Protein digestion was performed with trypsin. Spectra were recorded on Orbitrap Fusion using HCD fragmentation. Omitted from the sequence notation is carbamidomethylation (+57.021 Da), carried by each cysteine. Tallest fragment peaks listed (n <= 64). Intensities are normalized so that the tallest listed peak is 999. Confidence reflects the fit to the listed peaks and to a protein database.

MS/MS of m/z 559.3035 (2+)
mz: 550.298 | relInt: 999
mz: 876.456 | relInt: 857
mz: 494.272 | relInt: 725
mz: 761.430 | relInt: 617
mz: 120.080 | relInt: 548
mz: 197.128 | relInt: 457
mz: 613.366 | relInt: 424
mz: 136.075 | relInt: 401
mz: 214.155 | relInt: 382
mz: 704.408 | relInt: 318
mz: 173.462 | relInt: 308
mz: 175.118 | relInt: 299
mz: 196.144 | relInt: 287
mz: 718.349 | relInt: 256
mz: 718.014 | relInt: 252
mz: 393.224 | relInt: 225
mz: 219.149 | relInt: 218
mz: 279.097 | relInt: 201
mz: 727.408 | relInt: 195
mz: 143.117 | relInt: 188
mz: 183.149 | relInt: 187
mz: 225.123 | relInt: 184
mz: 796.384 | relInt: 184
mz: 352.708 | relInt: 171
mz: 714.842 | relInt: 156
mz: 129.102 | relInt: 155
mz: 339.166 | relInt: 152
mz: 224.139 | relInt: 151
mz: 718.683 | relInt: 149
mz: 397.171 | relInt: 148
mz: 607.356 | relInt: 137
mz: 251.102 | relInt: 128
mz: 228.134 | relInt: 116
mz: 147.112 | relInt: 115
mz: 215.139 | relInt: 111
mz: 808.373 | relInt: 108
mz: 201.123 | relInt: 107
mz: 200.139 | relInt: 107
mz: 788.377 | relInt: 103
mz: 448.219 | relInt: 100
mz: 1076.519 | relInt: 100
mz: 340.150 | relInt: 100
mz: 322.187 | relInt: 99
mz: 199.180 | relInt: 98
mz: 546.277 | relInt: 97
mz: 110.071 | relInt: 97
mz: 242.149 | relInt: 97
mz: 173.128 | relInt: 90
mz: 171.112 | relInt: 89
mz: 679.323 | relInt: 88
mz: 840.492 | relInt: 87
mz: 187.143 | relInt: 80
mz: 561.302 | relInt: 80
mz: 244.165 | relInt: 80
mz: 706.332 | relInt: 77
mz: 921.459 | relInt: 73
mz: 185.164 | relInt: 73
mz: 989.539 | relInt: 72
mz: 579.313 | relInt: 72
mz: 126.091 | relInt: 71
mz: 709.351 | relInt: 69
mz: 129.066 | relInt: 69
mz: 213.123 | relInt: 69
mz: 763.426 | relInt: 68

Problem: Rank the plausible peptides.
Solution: QLDGPITAFR [99%]

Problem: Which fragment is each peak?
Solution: precursor-H2O++ 550.298 | y8 876.456 | y4 494.272 | y7 761.430 | immonium F 120.080 | int(IT-H2O) 197.128 | a2 214.155 | y6 704.408 | y1 175.118 | y3 393.224 | b2-NH3 225.123 | y6++ 352.708 | b3-H2O 339.166 | b2-H2O 224.139 | b4-NH3 397.171 | y5 607.356 | int(IT) 215.139 | b3-NH3 340.150 | y2 322.187 | b2 242.149 | int(IT-CO) 187.143 | y9 989.539

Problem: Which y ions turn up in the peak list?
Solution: y1, y2, y3, y4, y5, y6, y7, y8 and y9.